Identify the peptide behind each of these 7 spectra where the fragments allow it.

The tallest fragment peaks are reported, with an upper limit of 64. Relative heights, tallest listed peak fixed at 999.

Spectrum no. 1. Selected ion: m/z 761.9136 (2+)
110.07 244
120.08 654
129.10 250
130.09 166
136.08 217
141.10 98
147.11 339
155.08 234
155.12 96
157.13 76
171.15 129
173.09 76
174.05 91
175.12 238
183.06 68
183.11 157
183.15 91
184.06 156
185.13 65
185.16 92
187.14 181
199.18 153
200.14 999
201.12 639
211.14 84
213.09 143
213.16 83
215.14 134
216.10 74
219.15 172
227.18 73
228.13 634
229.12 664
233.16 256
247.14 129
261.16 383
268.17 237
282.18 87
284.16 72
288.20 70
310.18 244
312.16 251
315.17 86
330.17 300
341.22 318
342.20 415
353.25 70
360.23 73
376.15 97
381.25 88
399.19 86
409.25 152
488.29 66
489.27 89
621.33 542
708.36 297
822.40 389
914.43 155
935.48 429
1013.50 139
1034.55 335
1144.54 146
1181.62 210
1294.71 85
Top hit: no confident match
Measured neutral mass: 1521.813 Da

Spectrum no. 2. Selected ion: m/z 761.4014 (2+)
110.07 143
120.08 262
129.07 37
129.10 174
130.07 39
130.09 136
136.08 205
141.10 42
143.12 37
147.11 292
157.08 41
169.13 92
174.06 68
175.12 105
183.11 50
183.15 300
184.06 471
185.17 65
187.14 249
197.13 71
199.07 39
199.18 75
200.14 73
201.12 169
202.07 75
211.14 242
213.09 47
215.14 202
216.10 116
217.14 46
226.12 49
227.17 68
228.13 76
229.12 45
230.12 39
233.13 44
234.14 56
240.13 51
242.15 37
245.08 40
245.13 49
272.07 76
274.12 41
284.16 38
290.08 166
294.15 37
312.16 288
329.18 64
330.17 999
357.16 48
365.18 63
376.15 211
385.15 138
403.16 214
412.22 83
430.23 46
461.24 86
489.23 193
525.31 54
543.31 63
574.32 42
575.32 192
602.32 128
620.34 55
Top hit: unknown
Measured neutral mass: 1520.788 Da

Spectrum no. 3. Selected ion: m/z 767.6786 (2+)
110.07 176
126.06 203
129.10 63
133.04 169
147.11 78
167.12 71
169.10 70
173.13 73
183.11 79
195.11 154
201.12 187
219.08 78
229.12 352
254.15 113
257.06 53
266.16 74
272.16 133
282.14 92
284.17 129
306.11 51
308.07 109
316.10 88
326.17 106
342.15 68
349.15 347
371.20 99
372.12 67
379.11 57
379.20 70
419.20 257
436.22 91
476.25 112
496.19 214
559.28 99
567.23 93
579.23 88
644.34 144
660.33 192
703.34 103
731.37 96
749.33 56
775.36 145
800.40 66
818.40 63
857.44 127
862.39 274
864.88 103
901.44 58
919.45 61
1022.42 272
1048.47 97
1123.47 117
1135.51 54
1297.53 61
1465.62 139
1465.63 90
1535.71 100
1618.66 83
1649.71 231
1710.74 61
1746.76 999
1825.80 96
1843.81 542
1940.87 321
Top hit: unknown
Measured neutral mass: 1533.343 Da

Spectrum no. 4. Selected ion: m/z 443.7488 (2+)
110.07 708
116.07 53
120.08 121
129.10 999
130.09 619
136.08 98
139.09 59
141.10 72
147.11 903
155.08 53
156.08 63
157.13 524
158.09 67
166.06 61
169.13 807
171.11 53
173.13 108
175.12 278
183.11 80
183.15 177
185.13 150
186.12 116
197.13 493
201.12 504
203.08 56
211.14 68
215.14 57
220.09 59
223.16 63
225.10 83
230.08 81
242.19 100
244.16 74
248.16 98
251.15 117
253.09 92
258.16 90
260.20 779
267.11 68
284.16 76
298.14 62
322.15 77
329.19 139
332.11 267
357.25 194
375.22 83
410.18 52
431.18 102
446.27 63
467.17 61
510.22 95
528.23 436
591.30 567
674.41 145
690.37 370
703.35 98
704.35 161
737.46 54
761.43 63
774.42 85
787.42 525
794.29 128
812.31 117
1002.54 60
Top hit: VPVSEDIK
Conf.: 0.95
Lower-ranked matches: none in contention
Bond coverage: 6 of 7 | Measured neutral mass: 885.483 Da | Order not shown by the fragments: S4-E5
Identified fragments:
129.10 y1-H2O
147.11 y1
169.13 a2
260.20 y2
130.09 y1-NH3
591.30 y5
787.42 y7
197.13 b2
528.23 int. PVSED
690.37 y6
332.11 int. SED
431.18 int. VSED
242.19 y2-H2O
375.22 y3
284.16 int. PVS

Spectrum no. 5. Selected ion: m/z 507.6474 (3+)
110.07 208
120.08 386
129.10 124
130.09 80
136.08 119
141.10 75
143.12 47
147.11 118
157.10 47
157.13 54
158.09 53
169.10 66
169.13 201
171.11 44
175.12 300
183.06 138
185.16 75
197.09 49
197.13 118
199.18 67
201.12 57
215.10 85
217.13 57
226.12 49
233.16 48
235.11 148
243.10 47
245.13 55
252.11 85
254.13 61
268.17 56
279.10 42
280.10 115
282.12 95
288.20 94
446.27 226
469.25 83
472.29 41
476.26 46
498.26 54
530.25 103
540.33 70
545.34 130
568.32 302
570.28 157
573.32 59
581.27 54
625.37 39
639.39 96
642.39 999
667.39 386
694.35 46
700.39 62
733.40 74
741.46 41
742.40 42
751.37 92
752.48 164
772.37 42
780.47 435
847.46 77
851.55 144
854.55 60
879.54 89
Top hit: none found
Measured neutral mass: 1519.920 Da

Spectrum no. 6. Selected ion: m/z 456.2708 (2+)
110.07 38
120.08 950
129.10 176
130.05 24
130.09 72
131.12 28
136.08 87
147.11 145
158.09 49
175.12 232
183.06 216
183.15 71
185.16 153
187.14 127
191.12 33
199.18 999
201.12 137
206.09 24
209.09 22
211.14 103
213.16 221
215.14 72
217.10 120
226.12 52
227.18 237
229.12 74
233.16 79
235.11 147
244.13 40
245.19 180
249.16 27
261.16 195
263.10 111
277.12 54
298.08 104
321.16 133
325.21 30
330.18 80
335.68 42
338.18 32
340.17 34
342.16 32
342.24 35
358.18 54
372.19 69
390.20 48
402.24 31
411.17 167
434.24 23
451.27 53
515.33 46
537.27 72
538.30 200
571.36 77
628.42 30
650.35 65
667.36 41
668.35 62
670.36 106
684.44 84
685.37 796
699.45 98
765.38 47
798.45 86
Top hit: LIFSLYR
Conf.: 0.95
Lower-ranked matches: none in contention
Bond coverage: 6 of 6 | Measured neutral mass: 910.527 Da | Order not shown by the fragments: none
Identified fragments:
199.18 a2
120.08 Imm-F
685.37 y5
227.18 b2
175.12 y1
538.30 y4
235.11 int. FS
201.12 int. SL
321.16 y2-NH3
217.10 int. FS-H2O
136.08 Imm-Y
798.45 y6
668.35 y5-NH3
451.27 y3
158.09 y1-NH3
667.36 y5-H2O
338.18 y2
434.24 y3-NH3

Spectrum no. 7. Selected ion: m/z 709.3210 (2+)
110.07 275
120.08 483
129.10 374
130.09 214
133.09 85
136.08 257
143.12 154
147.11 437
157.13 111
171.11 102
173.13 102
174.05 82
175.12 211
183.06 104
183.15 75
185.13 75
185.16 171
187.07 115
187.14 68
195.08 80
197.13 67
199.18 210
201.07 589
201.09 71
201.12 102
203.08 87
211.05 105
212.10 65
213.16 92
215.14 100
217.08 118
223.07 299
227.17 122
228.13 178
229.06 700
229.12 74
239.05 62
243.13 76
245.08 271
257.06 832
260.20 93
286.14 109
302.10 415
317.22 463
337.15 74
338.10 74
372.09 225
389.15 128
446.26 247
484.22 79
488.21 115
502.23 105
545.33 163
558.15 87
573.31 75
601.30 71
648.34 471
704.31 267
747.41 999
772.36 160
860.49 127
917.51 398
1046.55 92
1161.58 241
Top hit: not identified
Measured neutral mass: 1416.627 Da

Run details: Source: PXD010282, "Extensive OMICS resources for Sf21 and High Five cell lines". The study's record names Spodoptera frugiperda and Trichoplusia ni. Cleaved with trypsin. Fragment m/z values are singly charged equivalents where a charge could be assigned, and as recorded otherwise.